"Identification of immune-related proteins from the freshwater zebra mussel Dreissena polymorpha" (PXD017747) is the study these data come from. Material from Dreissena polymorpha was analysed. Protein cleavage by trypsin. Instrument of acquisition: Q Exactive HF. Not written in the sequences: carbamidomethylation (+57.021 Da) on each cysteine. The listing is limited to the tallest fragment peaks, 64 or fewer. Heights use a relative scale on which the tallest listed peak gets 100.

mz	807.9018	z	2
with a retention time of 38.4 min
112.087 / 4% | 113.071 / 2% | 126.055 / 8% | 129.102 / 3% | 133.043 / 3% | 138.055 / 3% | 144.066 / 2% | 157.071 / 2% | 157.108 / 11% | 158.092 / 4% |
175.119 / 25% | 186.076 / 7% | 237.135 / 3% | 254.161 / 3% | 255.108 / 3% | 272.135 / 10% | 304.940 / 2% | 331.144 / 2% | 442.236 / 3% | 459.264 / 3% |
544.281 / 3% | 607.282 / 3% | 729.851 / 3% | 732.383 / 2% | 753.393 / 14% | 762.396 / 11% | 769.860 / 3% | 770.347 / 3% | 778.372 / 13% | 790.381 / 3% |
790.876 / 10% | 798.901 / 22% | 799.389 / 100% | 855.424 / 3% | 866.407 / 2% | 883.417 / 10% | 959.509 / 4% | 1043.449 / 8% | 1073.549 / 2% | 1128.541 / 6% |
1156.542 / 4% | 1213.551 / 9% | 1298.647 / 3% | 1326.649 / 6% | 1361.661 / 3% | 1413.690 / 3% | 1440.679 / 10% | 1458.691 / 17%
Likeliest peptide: RPCQNGGICLGLNR (confidence 0.99)
Modifications: only the fixed ones
Mass error: +0.7 ppm
Intensity explained: 76%
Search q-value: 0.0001
Protein: Sushi, von Willebrand factor type A, EGF and pentraxin domain-containing protein 1 (DPMN_082738, A0A9D3Y9T2)
Position in protein: 3566-3579
Organism: Dreissena polymorpha
Residues whose order the peaks leave open: C3-Q4
Explained peaks: 112.09: imm R-NH3, 133.04: imm C(cam), 157.11: y1-H2O, 158.09: y1-NH3, 175.12: y1, 237.14: b2-NH3, 254.16: b2, 272.14: y2-NH3, 331.14: int. GIC, 442.24: y4-NH3, 459.26: y4, 607.28: b11++, 729.85: y13++, 732.38: y6, 770.35: b7, 798.90: parent-H2O++, 799.39: parent-NH3++, 855.42: a8, 866.41: b8-NH3, 883.42: b8, 959.51: y9, 1043.45: b9, 1073.55: y10, 1128.54: a10, 1156.54: b10, 1213.55: b11, 1298.65: a12, 1326.65: b12, 1361.66: y12, 1440.68: b13, 1458.69: y13